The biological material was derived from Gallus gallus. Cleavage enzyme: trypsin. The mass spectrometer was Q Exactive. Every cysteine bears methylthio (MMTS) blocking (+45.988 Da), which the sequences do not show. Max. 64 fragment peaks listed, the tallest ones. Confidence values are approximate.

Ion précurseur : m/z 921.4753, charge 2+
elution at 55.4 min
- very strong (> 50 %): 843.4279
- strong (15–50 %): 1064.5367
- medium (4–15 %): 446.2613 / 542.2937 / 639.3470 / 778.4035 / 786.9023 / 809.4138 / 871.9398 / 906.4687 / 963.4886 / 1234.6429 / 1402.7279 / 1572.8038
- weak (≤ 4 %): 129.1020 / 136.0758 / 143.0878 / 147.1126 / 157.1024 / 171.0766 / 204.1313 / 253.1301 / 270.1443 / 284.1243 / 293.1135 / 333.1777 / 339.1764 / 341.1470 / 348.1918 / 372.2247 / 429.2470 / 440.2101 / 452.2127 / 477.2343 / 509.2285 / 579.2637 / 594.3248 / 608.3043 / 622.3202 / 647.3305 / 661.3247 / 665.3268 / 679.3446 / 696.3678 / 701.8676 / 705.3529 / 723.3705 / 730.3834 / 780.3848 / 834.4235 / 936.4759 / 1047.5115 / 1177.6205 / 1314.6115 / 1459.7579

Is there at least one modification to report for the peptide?
Yes, this peptide has oxidation on P3, oxidation on P4, oxidation on P13 and oxidation on P16.

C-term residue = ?
Lysine [K].

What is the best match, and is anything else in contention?
VGP(+15.99)P(+15.99)GPAGITGPP(+15.99)GPP(+15.99)GPAGK
ID confidence: 90%

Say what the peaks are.
y19²⁺	843.43
y12	1064.54
y20²⁺	871.94
y10	906.47
y11	963.49
y7	639.35
y18	1572.80
y14	1234.64
y18²⁺	786.90
y6	542.29
y9	809.41
y16	1402.73
b9	778.40
y2	204.13
y7-NH3	622.32
y8	696.37
internal-GP(+15.99)P(+15.99)	284.12
y17²⁺	730.38
y4	372.22
y17	1459.76
y12-NH3	1047.51
y19-H2O²⁺	834.42
a2	129.10
y16²⁺	701.87
internal-GP(+15.99)	171.08
y13	1177.62
b11	936.48
b7	608.30
y1	147.11
internal-P(+15.99)P(+15.99)GPA	452.21
y8-NH3	679.34
y5	429.25
b3	270.14
b5	440.21
b8	665.33
internal-GP(+15.99)P(+15.99)G	341.15